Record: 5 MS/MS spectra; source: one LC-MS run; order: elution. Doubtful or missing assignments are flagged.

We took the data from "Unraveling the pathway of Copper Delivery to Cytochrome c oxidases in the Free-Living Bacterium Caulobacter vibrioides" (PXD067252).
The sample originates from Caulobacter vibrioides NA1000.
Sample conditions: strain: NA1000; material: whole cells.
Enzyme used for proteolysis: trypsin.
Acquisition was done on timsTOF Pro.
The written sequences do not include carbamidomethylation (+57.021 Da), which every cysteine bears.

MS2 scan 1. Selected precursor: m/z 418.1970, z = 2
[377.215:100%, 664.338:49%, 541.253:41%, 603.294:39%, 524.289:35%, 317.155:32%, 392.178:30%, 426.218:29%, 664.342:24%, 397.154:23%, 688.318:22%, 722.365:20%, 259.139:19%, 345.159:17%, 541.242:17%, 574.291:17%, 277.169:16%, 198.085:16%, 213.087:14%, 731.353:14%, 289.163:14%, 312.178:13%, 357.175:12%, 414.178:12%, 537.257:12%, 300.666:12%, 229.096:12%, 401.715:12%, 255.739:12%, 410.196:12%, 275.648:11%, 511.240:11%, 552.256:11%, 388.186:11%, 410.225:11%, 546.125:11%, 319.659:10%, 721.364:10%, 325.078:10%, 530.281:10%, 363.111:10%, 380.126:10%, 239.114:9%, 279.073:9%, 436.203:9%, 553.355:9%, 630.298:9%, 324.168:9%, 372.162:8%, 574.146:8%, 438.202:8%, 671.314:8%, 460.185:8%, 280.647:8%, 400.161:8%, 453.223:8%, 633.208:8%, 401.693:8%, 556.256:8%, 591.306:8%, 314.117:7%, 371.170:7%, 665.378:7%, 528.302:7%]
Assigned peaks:
- 289.16: y3
- 426.22: y4
- 541.25: y5
- 688.32: y6
Possible sequences:
  FFDHGGR | probable, 85%
  anything else | outside chance, 15%
Molecular formula: C38H50N12O10
Mass error: +2.6 ppm
Share of listed intensity explained: 11%
Bond coverage: 4 of 6

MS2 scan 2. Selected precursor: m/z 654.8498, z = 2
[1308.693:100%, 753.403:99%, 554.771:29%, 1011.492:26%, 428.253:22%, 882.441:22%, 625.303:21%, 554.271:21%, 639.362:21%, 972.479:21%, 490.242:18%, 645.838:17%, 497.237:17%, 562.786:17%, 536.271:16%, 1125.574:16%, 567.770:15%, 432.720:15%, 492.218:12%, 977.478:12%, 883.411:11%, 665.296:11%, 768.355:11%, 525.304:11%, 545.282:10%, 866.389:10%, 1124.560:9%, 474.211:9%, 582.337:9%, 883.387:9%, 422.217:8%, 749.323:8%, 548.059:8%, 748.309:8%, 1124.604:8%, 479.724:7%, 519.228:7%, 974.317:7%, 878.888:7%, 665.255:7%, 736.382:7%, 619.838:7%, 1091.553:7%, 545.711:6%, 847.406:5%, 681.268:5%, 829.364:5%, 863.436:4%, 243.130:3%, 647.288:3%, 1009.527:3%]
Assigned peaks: none made
Possible sequences: not identified

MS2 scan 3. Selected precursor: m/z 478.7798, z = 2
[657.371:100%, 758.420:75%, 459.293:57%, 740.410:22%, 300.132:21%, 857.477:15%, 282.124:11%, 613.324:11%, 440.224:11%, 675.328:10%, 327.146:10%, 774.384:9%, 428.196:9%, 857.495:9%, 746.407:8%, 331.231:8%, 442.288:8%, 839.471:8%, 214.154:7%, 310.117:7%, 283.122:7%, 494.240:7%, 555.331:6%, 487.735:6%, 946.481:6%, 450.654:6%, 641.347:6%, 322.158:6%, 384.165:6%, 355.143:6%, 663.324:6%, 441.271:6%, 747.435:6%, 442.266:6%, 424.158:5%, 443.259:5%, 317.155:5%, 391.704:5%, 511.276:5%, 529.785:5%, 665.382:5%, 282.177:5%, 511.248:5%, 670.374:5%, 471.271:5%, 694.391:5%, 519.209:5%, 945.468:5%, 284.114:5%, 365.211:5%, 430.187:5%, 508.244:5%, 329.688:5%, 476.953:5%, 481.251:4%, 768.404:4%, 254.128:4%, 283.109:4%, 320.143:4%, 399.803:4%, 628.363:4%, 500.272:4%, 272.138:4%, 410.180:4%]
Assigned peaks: none made
Possible sequences: unassigned

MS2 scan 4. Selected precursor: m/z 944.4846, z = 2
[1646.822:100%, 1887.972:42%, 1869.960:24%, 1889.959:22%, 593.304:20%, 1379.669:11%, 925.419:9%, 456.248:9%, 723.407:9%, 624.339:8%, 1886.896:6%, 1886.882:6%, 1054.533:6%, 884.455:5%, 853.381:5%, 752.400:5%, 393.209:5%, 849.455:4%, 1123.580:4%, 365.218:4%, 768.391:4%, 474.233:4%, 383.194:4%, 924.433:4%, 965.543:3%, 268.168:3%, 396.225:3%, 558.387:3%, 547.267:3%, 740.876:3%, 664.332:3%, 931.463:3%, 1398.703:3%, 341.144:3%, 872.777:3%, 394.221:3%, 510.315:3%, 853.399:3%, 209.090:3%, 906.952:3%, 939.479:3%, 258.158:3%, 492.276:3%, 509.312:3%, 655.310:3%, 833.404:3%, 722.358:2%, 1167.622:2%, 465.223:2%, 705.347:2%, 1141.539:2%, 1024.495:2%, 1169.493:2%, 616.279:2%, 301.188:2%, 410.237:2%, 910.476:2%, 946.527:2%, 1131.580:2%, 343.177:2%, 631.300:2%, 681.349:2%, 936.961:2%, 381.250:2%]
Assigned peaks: none made
Possible sequences: unknown

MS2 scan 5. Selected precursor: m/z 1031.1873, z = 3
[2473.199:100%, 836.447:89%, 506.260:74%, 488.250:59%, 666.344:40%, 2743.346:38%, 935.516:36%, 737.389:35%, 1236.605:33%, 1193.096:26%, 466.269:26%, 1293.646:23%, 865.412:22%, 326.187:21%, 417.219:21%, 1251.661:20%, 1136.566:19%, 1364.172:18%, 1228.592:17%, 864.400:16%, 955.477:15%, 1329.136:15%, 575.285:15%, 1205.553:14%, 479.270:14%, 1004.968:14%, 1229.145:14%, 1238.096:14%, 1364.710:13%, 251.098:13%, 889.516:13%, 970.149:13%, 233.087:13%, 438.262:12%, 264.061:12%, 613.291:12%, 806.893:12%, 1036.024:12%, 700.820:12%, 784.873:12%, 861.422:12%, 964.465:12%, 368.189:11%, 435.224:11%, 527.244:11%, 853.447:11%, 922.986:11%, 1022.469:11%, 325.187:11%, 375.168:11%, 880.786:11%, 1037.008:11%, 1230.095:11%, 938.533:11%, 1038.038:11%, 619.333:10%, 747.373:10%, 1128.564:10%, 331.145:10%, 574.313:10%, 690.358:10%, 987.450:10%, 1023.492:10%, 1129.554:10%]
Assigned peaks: none made
Possible sequences: no peptide assigned
A peptide near this m/z would explain some peaks: ALYSAISNAENNHNLDIDSLVVAEAYVGK, 3+, precursor 1030.85. Ions: b4 435.22, y4 466.27, b5 506.26, y6 666.34, y8 836.45, y9 935.52, y26 2743.35